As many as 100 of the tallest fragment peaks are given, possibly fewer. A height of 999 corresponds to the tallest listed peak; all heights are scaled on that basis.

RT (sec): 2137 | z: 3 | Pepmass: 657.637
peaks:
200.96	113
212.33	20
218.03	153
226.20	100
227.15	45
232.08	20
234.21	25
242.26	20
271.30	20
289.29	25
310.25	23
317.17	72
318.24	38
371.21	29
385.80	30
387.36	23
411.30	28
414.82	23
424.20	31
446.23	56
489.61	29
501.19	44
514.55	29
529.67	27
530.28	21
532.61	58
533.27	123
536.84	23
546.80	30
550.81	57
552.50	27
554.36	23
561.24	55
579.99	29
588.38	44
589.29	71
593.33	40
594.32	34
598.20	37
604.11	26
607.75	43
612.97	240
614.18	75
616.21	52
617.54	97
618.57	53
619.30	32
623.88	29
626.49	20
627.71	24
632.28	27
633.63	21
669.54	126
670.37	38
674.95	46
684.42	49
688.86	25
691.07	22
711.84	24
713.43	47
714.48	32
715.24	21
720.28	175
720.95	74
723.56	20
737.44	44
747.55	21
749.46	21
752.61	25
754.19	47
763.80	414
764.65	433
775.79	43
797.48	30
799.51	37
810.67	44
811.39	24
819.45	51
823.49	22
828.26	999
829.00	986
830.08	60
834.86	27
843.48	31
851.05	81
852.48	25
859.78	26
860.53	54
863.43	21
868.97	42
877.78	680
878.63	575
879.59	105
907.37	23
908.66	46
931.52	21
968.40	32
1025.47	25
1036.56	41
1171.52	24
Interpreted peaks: b2+ at 218.03, y2+ at 310.25, b3+ at 317.17, b4+ at 446.23, b5+ at 533.27, y5+ at 593.33, y10++ at 612.97, y11++ at 669.54, y12++ at 720.28, y13++ at 763.80, y14++ at 828.26, y15++ at 877.78, b8+ at 907.37
Top hit: GC[+57.0215]VQ[+0.9840]STLC[+57.0215]GREEPVSYK (probable, 90%)
Formula: C81H131N23O30S2
Monoisotopic mass: 1969.8874 Da
Explained intensity: 38%
From protein: Sperm acrosome associated 4 (SPACA4, D5K890)
Species: Sus scrofa
Neutral mass: 1969.889 Da

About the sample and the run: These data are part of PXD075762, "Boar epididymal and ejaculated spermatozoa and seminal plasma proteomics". Species of origin: Sus scrofa domesticus. For digestion, trypsin was used. Data were collected with CID fragmentation on LTQ Orbitrap Velos. MS2 resolution: low (0.5 m/z tolerance).